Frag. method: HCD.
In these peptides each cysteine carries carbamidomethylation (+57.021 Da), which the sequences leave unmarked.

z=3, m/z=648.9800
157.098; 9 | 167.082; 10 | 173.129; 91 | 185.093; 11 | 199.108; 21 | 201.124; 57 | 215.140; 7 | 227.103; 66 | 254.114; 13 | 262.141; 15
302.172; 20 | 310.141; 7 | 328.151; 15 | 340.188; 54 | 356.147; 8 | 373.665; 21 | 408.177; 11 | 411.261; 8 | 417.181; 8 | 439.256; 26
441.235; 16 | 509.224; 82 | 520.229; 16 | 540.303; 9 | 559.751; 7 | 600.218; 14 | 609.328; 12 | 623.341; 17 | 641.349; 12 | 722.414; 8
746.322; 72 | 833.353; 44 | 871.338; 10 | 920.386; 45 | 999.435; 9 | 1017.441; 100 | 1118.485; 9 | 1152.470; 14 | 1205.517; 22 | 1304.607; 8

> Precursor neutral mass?
That works out to 1943.918 Da: (m/z − 1.00728) × 3.

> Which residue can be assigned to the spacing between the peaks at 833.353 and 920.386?
The residue matching the gap of 87.033 is serine (S), residue mass 87.032.

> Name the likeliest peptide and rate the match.
1. SLTPEIVSTPSSPEEEDK (prob. 0.99)

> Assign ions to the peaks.
1017.441 y9
173.129 a2
509.224 y9++
746.322 y6
227.103 int(PE)
201.124 b2
340.188 int(PEI)
920.386 y8
833.353 y7
439.256 int(PEIV)
1205.517 y11
373.665 y6++
199.108 int(TP)
302.172 b3
623.341 b6-H2O
441.235 int(LTPE)
520.229 y4
328.151 int(TPE)
262.141 y2
600.218 int(PEEED)
641.349 b6
185.093 int(PS)
408.177 y7-H2O++
167.082 int(PS-H2O)
157.098 int(PS-CO)
1118.485 y10
999.435 y9-H2O
722.414 b7-H2O
417.181 y7++
356.147 int(PEE)
559.751 y10++
215.140 int(LT)
310.141 int(TPE-H2O)